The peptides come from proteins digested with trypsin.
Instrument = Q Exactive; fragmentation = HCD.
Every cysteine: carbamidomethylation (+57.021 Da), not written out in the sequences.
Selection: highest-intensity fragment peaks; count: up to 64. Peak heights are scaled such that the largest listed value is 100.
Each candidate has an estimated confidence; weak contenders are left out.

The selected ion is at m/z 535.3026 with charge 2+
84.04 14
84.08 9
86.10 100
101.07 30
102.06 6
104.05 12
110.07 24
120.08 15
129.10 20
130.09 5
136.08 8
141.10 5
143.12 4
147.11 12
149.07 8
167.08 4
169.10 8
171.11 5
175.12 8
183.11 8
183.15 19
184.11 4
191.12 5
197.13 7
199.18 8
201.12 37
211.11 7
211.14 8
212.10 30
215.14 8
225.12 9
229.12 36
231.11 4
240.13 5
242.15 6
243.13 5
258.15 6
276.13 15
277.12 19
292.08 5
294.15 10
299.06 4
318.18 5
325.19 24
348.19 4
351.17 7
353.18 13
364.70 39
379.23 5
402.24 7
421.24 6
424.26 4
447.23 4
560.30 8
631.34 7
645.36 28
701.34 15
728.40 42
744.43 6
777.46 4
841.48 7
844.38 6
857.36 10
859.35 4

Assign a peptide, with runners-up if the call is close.
  EVLPALEGNK (99%)

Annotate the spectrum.
y1 147.11, y3 318.18, y4 447.23, y5 560.30, y6 631.34, y7 728.40, y7++ 364.70, y8 841.48, y8++ 421.24, b2 229.12, y1-H2O 129.10, y1-NH3 130.09, b2-H2O 211.11, a1 102.06, a2 201.12, immonium E-H2O 84.04, immonium K-NH3 84.08, immonium L/I 86.10

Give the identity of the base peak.
The ion observed at m/z 86.10 is immonium L/I. It represents the immonium ion of leucine or isoleucine.

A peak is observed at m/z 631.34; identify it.
The ion y6 accounts for m/z 631.34: the last 6 residues (ALEGNK), charge 1+.